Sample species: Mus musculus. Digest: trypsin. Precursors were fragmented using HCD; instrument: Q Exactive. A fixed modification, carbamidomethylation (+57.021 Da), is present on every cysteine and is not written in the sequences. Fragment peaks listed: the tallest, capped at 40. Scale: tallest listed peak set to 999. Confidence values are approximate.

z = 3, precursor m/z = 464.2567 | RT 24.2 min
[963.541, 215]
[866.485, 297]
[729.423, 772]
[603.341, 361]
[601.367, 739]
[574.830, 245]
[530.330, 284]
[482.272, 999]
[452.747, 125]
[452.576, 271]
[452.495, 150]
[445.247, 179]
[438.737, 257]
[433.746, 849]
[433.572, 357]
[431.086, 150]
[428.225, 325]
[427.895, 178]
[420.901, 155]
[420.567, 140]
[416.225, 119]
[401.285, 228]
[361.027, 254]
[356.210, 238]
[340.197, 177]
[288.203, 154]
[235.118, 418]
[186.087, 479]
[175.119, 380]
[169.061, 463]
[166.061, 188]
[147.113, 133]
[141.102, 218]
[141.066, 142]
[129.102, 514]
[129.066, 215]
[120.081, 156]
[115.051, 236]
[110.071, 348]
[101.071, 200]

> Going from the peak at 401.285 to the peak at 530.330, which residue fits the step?
Gap of 129.045 observed, consistent with residue mass 129.043 for glutamate (E).

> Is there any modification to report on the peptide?
Yes. What should be reported: a diglycine remnant of ubiquitin on K3.

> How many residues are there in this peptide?
Peptide length = 11 residues.

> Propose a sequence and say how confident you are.
GQK(gg)PHQAEILR 99%

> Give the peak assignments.
m/z 482.272: y8²⁺
m/z 433.746: y7²⁺
m/z 729.423: y6
m/z 601.367: y5
m/z 186.087: b2
m/z 169.061: b2-NH3
m/z 235.118: internal-PH
m/z 175.119: y1
m/z 603.341: y9²⁺
m/z 110.071: Imm-H
m/z 428.225: b3
m/z 866.485: y7
m/z 530.330: y4
m/z 356.210: y6-H2O²⁺
m/z 401.285: y3
m/z 963.541: y8
m/z 101.071: Imm-Q
m/z 445.247: y10³⁺
m/z 340.197: internal-K(gg)P
m/z 288.203: y2